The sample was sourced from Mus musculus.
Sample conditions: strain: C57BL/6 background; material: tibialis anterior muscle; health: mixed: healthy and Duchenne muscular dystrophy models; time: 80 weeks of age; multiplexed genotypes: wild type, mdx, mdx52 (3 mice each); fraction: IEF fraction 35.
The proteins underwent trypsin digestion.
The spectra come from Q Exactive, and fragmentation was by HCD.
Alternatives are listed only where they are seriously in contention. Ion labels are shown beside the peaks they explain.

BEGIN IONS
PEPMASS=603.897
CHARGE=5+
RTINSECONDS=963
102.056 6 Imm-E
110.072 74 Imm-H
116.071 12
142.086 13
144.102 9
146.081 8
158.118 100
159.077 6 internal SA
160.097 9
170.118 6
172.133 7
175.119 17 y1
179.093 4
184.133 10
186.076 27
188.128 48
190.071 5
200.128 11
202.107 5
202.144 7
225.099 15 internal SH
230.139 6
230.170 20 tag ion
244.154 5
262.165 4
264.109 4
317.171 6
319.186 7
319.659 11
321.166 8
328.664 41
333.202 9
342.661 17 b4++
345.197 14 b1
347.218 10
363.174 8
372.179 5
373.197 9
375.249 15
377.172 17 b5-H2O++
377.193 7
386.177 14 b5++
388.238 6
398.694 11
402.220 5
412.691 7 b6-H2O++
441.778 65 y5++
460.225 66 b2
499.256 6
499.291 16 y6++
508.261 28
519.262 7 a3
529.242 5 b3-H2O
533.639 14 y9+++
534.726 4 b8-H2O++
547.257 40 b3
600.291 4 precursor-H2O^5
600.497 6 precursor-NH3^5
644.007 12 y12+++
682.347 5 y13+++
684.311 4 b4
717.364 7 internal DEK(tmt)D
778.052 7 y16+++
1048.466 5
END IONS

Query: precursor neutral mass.
Result 3014.449 Da; calc: (m/z − 1.00728) × 5.

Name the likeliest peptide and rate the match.
(tmt)-DDSHSAEDSEDEK(tmt)DDHK(tmt)NVR
Confidence: very strong
Next best: none

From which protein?
Nuclear ubiquitous casein and cyclin-dependent kinase substrate 1 (Nucks1, Q80XU3), residues 71 to 90.

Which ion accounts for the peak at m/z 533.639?
m/z: 533.639 | Ion: y9+++ | Description: the last 9 residues (EKDDHKNVR), charge 3+

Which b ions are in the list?
b1, b2, b3, b4 and b5.